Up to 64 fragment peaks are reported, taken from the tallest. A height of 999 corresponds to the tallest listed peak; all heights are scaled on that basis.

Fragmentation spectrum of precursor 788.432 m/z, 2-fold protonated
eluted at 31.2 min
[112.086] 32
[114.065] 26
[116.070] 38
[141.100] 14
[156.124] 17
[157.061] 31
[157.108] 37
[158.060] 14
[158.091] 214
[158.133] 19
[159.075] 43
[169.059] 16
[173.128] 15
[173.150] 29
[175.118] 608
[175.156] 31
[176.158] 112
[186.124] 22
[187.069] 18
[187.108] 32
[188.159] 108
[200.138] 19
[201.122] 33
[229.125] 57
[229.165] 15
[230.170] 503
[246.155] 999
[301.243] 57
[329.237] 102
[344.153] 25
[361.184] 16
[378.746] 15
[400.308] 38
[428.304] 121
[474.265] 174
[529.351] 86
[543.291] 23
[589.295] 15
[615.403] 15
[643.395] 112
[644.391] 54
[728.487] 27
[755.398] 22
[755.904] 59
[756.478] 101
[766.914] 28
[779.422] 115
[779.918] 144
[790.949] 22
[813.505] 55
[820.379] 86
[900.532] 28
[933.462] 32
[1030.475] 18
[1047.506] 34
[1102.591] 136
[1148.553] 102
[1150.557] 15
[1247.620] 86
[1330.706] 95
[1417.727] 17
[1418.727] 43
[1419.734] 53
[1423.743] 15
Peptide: (+229.16)-VVTNLGSSDIDAR
Est. probability: 99%
Modifications: a TMT 6/10/11-plex tag on the N-terminus
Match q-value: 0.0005
Order not shown by the fragments: none
Matched peaks: 246.155 is y2, 175.118 is y1, 230.170 is whole tag, 158.091 is y1-NH3, 474.265 is y4, 779.918 is precursor-NH3++, 1102.591 is b9, 428.304 is b2, 779.422 is precursor-H2O++, 643.395 is b4, 329.237 is b1, 1148.553 is y11, 756.478 is b5, 1330.706 is b11, 529.351 is b3, 820.379 is y8, 1247.620 is y12, 301.243 is a1, 813.505 is b6, 159.075 is int. DA-CO, 400.308 is a2, 157.108 is y1-H2O, 1047.506 is y10, 201.122 is int. VT, 112.086 is immonium R-NH3, 933.462 is y9, 900.532 is b7, 728.487 is a5, 344.153 is y3-NH3, 187.069 is int. DA, 1030.475 is y10-NH3, 361.184 is y3, 173.128 is int. VT-CO, 615.403 is a4, 589.295 is y5

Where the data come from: The sample: organism: Haematococcus pluvialis; material: extracellular vesicles from culture medium; treatment: high light (350 µmol/m2/s) and sodium acetate (45 mM) stress; extract: exosome protein extraction kit, tryptic peptides; method: TMT labelling, HPLC fractionation, LC-MS/MS. Digestion enzyme: trypsin.